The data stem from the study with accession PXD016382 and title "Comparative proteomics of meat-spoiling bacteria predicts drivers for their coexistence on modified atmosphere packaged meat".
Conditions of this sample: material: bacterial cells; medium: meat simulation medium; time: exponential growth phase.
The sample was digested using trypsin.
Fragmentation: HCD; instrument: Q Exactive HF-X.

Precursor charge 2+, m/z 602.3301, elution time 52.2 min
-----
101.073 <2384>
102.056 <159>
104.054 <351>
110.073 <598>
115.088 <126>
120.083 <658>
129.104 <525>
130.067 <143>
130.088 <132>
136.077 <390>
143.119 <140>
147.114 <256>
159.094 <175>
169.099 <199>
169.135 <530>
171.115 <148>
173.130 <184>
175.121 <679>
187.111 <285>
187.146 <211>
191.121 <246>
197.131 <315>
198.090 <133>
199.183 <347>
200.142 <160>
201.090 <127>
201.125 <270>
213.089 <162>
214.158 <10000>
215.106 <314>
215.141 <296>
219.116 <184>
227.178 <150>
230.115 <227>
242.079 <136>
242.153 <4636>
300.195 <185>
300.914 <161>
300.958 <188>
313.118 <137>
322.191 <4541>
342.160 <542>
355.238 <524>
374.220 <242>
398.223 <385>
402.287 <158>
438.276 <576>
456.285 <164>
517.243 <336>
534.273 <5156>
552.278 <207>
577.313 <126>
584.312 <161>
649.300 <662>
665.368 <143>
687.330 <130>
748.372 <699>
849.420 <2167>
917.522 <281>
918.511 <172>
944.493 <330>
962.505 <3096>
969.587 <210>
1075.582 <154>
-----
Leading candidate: [Carbamidomethyl]-ALLTVDPDFR
Match probability: 85%
Competing matches: none close
Precursor mass error: +13.4 ppm; Share of listed intensity explained: 82%; Backbone bonds with an ion: 8 of 9; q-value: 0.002; Protein: Small ribosomal subunit protein uS9 (rpsI, A0AB35FZT5); Position in protein: 87-96; Taxon: Leuconostoc gelidum; Measured neutral mass: 1202.646 Da
Ion assignments:
-----
101.073 <2384> "a(1)"
102.056 <159> "unknown"
104.054 <351> "unknown"
110.073 <598> "unknown"
115.088 <126> "unknown"
120.083 <658> "imm(F)"
129.104 <525> "unknown"
130.067 <143> "unknown"
130.088 <132> "unknown"
136.077 <390> "unknown"
143.119 <140> "unknown"
147.114 <256> "unknown"
159.094 <175> "unknown"
169.099 <199> "unknown"
169.135 <530> "unknown"
171.115 <148> "unknown"
173.130 <184> "int(TV-CO)"
175.121 <679> "y(1)"
187.111 <285> "int(VD-CO)"
187.146 <211> "int(LT-CO)"
191.121 <246> "unknown"
197.131 <315> "int(LT-H2O)"
198.090 <133> "unknown"
199.183 <347> "int(LL-CO)"
200.142 <160> "unknown"
201.090 <127> "unknown"
201.125 <270> "int(TV)"
213.089 <162> "int(DP)"
214.158 <10000> "a(2)"
215.106 <314> "int(VD)"
215.141 <296> "int(LT)"
219.116 <184> "unknown"
227.178 <150> "int(LL)"
230.115 <227> "unknown"
242.079 <136> "unknown"
242.153 <4636> "b(2)"
300.195 <185> "unknown"
300.914 <161> "unknown"
300.958 <188> "unknown"
313.118 <137> "unknown"
322.191 <4541> "y(2)"
342.160 <542> "unknown"
355.238 <524> "b(3)"
374.220 <242> "unknown"
398.223 <385> "unknown"
402.287 <158> "unknown"
438.276 <576> "b(4)-H2O"
456.285 <164> "b(4)"
517.243 <336> "y(4)-NH3"
534.273 <5156> "y(4)"
552.278 <207> "unknown"
577.313 <126> "unknown"
584.312 <161> "unknown"
649.300 <662> "y(5)"
665.368 <143> "unknown"
687.330 <130> "unknown"
748.372 <699> "y(6)"
849.420 <2167> "y(7)"
917.522 <281> "unknown"
918.511 <172> "unknown"
944.493 <330> "y(8)-H2O"
962.505 <3096> "y(8)"
969.587 <210> "unknown"
1075.582 <154> "y(9)"
-----